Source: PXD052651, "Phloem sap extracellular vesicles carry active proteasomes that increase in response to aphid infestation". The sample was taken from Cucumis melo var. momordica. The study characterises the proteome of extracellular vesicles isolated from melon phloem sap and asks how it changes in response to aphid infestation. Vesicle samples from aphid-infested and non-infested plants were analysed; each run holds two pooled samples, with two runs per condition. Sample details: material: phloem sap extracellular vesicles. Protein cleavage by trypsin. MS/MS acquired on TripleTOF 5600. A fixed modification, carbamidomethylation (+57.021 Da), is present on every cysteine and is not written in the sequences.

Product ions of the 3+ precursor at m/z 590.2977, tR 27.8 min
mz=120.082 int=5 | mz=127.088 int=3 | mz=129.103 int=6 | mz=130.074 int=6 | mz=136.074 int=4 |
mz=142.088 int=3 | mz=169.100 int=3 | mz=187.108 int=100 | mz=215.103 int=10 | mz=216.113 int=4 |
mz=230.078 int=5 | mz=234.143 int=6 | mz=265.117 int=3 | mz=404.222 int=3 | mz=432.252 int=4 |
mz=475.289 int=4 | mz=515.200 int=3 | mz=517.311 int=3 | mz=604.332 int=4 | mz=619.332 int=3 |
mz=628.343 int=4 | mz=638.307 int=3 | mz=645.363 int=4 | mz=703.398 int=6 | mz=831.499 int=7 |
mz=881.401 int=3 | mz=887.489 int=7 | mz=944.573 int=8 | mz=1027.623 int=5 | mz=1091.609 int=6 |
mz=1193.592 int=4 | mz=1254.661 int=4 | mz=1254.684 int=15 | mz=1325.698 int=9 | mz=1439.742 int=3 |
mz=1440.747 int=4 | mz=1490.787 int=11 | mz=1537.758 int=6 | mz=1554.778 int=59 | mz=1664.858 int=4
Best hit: DVDNAYM[Oxidation]IKVELQSK [99%]
Mods: oxidation on M7; Chemical formula: C76H125N19O27S; Calculated mass: 1767.8713 Da; Matched intensity: 79%; Backbone bonds with an ion: 11 of 14; Order not fixed by the main ion series: D1-V2, L12-Q13, S14-K15
Identified fragments:
m/z 234.143: y2
m/z 475.289: y4
m/z 604.332: y5
m/z 703.398: y6
m/z 831.499: y7
m/z 944.573: y8
m/z 1091.609: y9
m/z 1254.684: y10
m/z 1325.698: y11
m/z 1439.742: y12
m/z 1554.778: y13
m/z 215.103: b2
m/z 515.200: b5
m/z 129.103: y1-H2O
m/z 619.332: y10-NH3(2+)
m/z 1490.787: y13-CH4SO
m/z 1537.758: y13-NH3
m/z 187.108: a2
m/z 230.078: internal-DN
m/z 136.074: Imm-Y
m/z 1440.747: y12 M+1